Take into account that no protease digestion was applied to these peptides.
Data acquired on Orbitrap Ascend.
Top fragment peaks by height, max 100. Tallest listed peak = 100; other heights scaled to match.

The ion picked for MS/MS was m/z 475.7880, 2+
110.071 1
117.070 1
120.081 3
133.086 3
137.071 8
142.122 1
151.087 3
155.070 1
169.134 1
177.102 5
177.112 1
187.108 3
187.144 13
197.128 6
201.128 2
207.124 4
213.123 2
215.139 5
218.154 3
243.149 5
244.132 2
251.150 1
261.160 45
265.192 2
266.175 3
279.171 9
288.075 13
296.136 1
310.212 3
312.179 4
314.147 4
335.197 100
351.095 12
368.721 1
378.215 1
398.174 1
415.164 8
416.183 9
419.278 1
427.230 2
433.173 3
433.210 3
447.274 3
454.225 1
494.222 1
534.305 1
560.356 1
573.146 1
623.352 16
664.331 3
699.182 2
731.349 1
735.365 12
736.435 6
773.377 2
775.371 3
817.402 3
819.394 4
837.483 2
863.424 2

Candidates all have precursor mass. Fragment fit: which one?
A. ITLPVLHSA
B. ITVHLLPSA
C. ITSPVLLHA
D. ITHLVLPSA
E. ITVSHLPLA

It's A: ITLPVLHSA.

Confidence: 0.99
Ions assigned:
y6+	623.35
a2+	187.14
y7+	736.44
b2-H2O+	197.13
b2+	215.14
y6++	312.18
y3+	314.15
b3-H2O+	310.21
y8+	837.48
y4+	427.23
y3-H2O+	296.14
y7++	368.72
imm. H	110.07